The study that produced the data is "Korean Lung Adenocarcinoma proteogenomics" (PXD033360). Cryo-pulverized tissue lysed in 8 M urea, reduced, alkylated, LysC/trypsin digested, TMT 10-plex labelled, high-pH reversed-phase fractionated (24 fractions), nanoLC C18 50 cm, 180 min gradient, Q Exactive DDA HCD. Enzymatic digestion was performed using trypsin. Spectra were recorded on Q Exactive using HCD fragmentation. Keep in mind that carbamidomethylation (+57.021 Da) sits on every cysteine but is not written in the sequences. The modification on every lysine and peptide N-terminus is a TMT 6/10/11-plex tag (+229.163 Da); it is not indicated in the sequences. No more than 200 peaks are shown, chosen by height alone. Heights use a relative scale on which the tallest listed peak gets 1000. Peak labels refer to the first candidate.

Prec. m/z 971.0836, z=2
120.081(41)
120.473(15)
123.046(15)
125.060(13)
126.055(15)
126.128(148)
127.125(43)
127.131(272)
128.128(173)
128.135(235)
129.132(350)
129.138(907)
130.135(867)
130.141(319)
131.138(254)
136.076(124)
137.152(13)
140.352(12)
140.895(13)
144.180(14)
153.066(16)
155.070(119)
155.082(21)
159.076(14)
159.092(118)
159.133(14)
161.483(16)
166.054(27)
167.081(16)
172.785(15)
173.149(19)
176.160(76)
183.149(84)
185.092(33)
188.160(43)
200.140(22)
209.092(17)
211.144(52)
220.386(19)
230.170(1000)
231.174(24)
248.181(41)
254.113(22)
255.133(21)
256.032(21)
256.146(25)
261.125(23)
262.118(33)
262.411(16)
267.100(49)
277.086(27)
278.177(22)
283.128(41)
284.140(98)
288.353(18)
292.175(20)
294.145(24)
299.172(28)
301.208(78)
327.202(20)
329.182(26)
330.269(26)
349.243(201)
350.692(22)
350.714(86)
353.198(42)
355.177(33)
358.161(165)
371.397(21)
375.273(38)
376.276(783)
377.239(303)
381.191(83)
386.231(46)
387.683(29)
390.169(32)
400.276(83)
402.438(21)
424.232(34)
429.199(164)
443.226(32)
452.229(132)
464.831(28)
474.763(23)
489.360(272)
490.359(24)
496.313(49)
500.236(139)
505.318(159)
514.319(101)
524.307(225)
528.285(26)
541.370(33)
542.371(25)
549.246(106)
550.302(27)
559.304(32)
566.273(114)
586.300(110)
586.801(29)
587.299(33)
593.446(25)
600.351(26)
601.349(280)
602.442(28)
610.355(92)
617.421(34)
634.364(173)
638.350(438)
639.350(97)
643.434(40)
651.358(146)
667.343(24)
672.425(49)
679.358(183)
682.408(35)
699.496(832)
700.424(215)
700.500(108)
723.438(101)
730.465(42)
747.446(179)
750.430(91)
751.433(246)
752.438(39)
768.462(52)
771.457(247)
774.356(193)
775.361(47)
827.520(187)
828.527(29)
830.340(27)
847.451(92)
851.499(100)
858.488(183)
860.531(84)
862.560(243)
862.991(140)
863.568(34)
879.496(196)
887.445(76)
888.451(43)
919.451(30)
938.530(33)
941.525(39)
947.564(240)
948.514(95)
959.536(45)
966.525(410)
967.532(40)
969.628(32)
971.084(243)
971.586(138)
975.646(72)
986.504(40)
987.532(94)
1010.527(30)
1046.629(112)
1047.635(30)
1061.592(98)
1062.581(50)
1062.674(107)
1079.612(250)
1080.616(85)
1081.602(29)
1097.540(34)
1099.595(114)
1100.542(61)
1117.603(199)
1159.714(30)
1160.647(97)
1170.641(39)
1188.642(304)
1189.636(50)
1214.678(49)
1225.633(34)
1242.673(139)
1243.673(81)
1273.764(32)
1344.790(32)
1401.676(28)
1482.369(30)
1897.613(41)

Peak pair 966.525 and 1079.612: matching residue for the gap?
The interval measures 113.087 and matches leucine or isoleucine (L/I), residue mass 113.084.

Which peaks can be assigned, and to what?
376.276  y1
489.360  y2
602.442  y3
699.496  y4
862.560  y5
975.646  y6
1062.674  y7
377.239  b1
524.307  b2
638.350  b3
751.433  b4
879.496  b5
966.525  b6
1079.612  b7
1242.673  b8
700.424  y10-H2O++
948.514  b6-H2O
1061.592  b7-H2O
1062.581  b7-NH3
349.243  a1
496.313  a2
610.355  a3
723.438  a4
851.499  a5
938.530  a6
1214.678  a8
971.084  parent++
183.149  internal PL-CO
211.144  internal PL
261.125  internal YP
262.118  internal FN
329.182  internal LQS
443.226  internal NLQS
120.081  immonium F
136.076  immonium Y
230.170  intact tag
126.128  reporter ion
127.125  reporter ion
127.131  reporter ion
128.128  reporter ion
128.135  reporter ion
129.132  reporter ion
129.138  reporter ion
130.135  reporter ion
130.141  reporter ion
131.138  reporter ion
231.174  intact tag isotope
490.359  y2 isotope
639.350  b3 isotope
700.500  y4 isotope
752.438  b4 isotope
863.568  y5 isotope
967.532  b6 isotope
971.586  parent++ isotope
1080.616  b7 isotope
1243.673  b8 isotope

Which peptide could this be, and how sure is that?
FFNLQSLYPLLK (99%)

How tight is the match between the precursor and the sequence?
Since the calculated m/z is 971.0843, the error works out to -0.7 ppm.

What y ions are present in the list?
y1, y2, y3, y4, y5, y6 and y7.

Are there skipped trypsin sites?
No.